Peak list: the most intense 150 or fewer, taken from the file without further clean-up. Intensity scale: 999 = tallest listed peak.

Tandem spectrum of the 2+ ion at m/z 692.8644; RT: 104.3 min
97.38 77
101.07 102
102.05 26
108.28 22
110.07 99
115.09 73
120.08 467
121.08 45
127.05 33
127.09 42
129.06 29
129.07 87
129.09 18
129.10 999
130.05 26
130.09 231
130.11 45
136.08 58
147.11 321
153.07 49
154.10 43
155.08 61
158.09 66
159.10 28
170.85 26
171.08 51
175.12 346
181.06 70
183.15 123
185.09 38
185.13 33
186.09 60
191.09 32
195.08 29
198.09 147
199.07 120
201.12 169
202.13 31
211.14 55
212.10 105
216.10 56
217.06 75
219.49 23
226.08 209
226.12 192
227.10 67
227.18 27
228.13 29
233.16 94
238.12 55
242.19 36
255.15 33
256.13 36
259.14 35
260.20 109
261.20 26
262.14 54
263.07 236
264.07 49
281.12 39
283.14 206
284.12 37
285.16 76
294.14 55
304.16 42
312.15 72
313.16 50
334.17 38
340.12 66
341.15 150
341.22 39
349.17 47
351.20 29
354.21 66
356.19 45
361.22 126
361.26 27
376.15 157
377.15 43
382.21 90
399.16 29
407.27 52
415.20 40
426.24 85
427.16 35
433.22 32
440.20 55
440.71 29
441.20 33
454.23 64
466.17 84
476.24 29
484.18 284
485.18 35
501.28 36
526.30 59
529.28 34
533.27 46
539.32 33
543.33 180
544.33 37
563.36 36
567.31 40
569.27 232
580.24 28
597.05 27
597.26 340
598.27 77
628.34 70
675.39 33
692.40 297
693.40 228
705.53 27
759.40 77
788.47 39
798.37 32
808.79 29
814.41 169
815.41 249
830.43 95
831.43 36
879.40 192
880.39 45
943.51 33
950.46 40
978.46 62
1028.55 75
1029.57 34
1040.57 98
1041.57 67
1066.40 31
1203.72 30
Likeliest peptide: QD(-h2o)NSGIPQGVFIK
Certainty: weak
Not ruled out: QDNS(-h2o)GIPQGVFIK - very weak
From protein: RIB72 protein (CHLRE_02g091700v5, Q8LKK4)
Species: Chlamydomonas reinhardtii
Annotation (best match): 147.11: y1 | 260.20: y2 | 407.27: y3 | 563.36: y5 | 788.47: y7 | 226.08: b2 | 340.12: b3 | 427.16: b4 | 484.18: b5 | 597.26: b6 | 879.40: b9 | 978.46: b10 | 129.10: y1-H2O | 130.09: y1-NH3 | 242.19: y2-H2O | 466.17: b5-H2O | 580.24: b6-NH3 | 101.07: a1 | 198.09: a2 | 399.16: a4 | 569.27: a6 | 950.46: a10 | 283.14: internal-PQG | 285.16: internal-QGV | 304.16: internal-GVF | 382.21: internal-PQGV | 529.28: internal-PQGVF | 120.08: imm. F | 121.08: imm. F+i | 130.11: y1-H2O+i | 261.20: y2+i | 485.18: b5+i | 598.27: b6+i

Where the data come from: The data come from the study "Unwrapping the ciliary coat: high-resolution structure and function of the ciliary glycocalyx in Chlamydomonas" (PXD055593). The material is from Chlamydomonas reinhardtii. The sample: strain: M32; genotype: wild type; material: isolated cilia. The enzyme used for digestion was trypsin. Data were collected with HCD fragmentation on Q Exactive HF.